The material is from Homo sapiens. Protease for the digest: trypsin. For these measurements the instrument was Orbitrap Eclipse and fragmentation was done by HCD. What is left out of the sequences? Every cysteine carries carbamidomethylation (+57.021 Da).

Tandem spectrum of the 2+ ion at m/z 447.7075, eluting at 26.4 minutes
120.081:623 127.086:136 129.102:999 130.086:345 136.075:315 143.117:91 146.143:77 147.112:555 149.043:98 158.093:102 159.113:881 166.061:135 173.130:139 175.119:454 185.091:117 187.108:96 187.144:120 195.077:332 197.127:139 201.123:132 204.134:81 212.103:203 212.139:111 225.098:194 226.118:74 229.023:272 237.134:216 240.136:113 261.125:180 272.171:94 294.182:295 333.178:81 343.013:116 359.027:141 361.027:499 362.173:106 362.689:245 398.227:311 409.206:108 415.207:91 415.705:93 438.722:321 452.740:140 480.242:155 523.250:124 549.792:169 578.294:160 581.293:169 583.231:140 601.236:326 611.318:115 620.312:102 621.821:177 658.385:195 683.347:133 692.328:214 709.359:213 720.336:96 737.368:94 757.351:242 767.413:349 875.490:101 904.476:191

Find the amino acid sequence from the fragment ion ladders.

With m/z 447.7075 and charge 2+, the precursor has a neutral mass of 893.400 Da.

Here is the y series, read from the C-terminus and starting from water plus a proton (19.018):
y1 147.112: +128.094 = K
y2 294.182: +147.070 = F
y3 409.206: +115.024 = D
y4 523.250: +114.044 = N
y6 757.351: +234.101 = possibly A + Y, or F + S, or H + P
Remaining mass between the last y ion and MH+: 137.06 = H

b series (read from the N-terminus; start 1.007, a proton):
b2 225.098: +224.091 = possibly H + S
b? 601.236: +376.138 = a gap (residues unknown)
Spacing between the final b ion and MH+ minus water: 275.16 = possibly F + K

Across the two ladders, b 225.098 to the complement of y 757.351: 87.03 = S
Across the two ladders, b 225.098 to the complement of y 523.250: 147.07 = F

HSFNDFK, calculated mass 893.403 Da, is the peptide that was matched.

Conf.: confident, 99%
Fragment annotation:
m/z 147.11: y1
m/z 294.18: y2
m/z 409.21: y3
m/z 523.25: y4
m/z 757.35: y6
m/z 225.10: b2
m/z 601.24: b5
m/z 129.10: y1-H2O
m/z 130.09: y1-NH3
m/z 583.23: b5-H2O
m/z 120.08: Imm-F